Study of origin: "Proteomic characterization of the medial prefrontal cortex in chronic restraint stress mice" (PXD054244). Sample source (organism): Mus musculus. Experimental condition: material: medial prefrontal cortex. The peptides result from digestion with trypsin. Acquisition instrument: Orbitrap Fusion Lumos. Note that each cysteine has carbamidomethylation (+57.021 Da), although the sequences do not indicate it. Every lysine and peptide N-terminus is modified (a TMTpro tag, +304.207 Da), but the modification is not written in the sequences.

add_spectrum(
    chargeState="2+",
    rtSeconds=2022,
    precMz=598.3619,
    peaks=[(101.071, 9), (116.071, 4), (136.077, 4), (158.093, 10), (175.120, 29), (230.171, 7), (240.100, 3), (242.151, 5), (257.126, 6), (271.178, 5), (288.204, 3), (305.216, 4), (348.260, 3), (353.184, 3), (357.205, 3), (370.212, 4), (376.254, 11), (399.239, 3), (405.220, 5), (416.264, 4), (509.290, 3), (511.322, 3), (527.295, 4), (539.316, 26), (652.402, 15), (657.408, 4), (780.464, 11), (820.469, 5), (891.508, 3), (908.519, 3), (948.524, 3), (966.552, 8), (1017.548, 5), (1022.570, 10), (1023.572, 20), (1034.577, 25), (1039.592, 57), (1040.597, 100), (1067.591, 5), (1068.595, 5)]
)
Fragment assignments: 101.071 -> imm(Q) | 136.077 -> imm(Y) | 158.093 -> y1-NH3 | 175.120 -> y1 | 271.178 -> y2-NH3 | 288.204 -> y2 | 305.216 -> cleaved tag | 348.260 -> a1 | 370.212 -> internal-LQQ | 376.254 -> b1 | 399.239 -> y3-NH3 | 416.264 -> y3 | 511.322 -> a2 | 527.295 -> y4-NH3 | 539.316 -> b2 | 652.402 -> b3 | 657.408 -> y5 | 780.464 -> b4 | 820.469 -> y6 | 908.519 -> b5
Top candidate: AYLQQLR
Confidence: confident, 99%
Theoretical neutral mass: 1194.7045 Da
Mass error: +3.9 ppm
Backbone bonds with an ion: 6 of 6
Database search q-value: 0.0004
Species: Mus musculus
Measured neutral mass: 1194.709 Da
Order not shown by the fragments: none